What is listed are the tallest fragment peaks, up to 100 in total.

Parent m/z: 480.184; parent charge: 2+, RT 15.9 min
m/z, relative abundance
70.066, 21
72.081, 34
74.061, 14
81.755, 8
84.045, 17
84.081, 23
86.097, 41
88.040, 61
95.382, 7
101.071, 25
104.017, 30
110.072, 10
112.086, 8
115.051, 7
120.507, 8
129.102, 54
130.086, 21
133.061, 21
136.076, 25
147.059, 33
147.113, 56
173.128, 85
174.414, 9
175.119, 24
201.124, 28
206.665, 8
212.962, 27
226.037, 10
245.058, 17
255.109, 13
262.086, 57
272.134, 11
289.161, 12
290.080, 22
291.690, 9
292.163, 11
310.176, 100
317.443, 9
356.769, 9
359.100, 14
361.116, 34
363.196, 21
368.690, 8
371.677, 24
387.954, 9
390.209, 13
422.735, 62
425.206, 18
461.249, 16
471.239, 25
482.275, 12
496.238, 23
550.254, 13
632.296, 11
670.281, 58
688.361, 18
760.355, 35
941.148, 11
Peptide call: DC(pam)C(pam)ADYK, probability 0.99
PTMs: propionamide on C2 and propionamide on C3 | Molecular formula: C38H58N10O15S2 | Calculated mass: 958.3525 Da | Bonds covered: 5 of 6 | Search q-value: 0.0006 | From protein: Ectonucleotide pyrophosphatase/phosphodiesterase family member 3 (ENPP3, P15396) | Position in protein: 124-130 | Taxon: Bos taurus
Explained peaks: 84.081 immonium K-NH3; 88.040 a1+; 129.102 y1-H2O+; 130.086 y1-NH3+; 136.076 immonium Y; 147.113 y1+; 262.086 a2+; 290.080 b2+; 292.163 y2-H2O+; 310.176 y2+; 361.116 int C(pam)AD; 425.206 y3+; 496.238 y4+; 670.281 y5+

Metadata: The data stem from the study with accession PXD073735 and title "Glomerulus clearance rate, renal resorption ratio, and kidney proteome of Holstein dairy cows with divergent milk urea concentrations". The analysed material came from Bos taurus. Sample conditions: strain: German Holstein; material: kidney cortex and medulla; medium: total mixed ration, 15% crude protein. Enzymatic digestion was performed using trypsin. The instrument was Q Exactive HF.